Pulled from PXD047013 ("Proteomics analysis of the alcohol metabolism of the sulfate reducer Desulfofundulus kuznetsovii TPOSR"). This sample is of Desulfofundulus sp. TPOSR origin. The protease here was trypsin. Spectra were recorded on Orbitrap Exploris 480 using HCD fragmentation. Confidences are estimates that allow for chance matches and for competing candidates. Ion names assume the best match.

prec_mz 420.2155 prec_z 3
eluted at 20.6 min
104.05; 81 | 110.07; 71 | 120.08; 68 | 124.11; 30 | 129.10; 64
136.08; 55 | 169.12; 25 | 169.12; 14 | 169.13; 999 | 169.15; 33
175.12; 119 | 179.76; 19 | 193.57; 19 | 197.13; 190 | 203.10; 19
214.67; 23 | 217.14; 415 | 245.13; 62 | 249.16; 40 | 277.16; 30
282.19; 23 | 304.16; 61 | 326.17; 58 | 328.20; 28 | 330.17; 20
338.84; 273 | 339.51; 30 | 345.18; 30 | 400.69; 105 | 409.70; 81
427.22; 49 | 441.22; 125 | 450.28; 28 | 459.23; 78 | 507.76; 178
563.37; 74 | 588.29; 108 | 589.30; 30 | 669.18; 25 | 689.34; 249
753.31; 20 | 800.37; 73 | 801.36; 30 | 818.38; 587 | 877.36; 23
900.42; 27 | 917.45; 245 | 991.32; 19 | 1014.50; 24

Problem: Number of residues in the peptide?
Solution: Length: 10 residues.

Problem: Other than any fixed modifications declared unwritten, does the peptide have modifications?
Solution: Nope.

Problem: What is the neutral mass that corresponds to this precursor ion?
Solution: 1257.625 Da = 3 × (m/z − 1.00728).

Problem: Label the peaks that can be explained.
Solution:
104.05 M immonium
110.07 H immonium
120.08 F immonium
169.13 internal-PV-CO
175.12 y1
197.13 internal-PV
217.14 a2
245.13 b2
304.16 y2
326.17 internal-PVE
330.17 internal-VET
338.84 y8 3+
345.18 y5 2+
400.69 y6-H2O 2+
409.70 y6 2+
427.22 internal-PVET
441.22 y3
459.23 y7 2+
507.76 y8 2+
588.29 y4
689.34 y5
800.37 y6-H2O
801.36 y6-NH3
818.38 y6
900.42 y7-NH3
917.45 y7
1014.50 y8

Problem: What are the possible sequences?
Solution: LMPVETFHER
Est. probability: 99%
Not ruled out: -